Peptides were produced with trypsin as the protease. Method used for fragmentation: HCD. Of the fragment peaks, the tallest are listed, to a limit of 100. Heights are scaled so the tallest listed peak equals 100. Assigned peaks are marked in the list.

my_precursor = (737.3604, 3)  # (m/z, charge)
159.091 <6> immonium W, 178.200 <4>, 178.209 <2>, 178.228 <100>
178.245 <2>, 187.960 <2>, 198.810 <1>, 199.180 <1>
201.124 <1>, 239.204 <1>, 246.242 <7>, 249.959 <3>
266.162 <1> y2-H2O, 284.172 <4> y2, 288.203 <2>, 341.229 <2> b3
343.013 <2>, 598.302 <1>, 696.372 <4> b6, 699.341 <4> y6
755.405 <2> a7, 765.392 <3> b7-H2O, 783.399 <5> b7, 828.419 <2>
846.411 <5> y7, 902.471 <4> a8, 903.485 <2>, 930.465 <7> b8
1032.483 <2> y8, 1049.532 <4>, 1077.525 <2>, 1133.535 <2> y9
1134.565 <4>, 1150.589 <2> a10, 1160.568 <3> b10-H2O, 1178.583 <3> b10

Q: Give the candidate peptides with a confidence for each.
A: RALPEESFFTWFTDAQHK
Probability: 0.99

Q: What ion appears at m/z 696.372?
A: The peak at m/z 696.372 belongs to b6, i.e. the first 6 residues (RALPEE), charge 1+.

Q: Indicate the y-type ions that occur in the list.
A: y2, y6, y7, y8 and y9.